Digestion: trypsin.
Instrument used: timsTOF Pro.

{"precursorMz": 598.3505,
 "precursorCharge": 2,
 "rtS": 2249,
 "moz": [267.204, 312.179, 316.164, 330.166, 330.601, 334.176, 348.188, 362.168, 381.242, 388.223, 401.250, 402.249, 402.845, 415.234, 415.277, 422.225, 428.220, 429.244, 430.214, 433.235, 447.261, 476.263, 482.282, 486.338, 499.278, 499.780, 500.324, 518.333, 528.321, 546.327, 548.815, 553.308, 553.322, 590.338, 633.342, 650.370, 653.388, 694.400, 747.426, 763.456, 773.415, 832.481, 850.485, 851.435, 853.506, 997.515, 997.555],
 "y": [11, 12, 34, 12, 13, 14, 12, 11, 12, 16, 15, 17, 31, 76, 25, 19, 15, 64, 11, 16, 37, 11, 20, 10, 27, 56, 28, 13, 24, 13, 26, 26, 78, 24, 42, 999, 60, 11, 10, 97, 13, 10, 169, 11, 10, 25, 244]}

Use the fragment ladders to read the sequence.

The precursor sits at m/z 598.3505 with charge 2+, so the neutral mass is 1194.686 Da.

y series, C-terminal residue first, counted from water plus a proton (19.018):
y2 312.179: +293.161 = a gap that fits H + R (order open)
y4 482.282: +170.103 = a gap that fits A + V, or G + L/I (order open)
y5 553.322: +71.040 = A
y6 650.370: +97.048 = P
y7 763.456: +113.086 = L/I
y8 850.485: +87.029 = S
y9 997.555: +147.070 = F
How far from the last y ion to MH+? 198.14 = perhaps V + V

Partial sequence: (198.14 Da)FSLPA(170.103 Da)(293.161 Da). Mass does not tell L from I, so L stands for either.

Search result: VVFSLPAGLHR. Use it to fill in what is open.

VV accounts for the 198.14 gap (calc. 198.137).
GL accounts for the 170.103 gap (calc. 170.106).
HR accounts for the 293.161 gap (calc. 293.160).
Its calculated mass is 1194.687 Da, and the precursor gives 1194.686.

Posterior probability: 99%
Assignments: 650.370 is y6; 997.555 is y9; 850.485 is y8; 763.456 is y7; 553.322 is y5; 415.234 is b4-H2O; 633.342 is y6-NH3; 447.261 is int(VFSL); 316.164 is int(VFS-H2O); 499.278 is y9++; 548.815 is y10++; 528.321 is b5-H2O; 482.282 is y4; 334.176 is int(VFS); 518.333 is a5; 546.327 is b5; 312.179 is y2; 476.263 is int(PAGLH); 832.481 is y8-H2O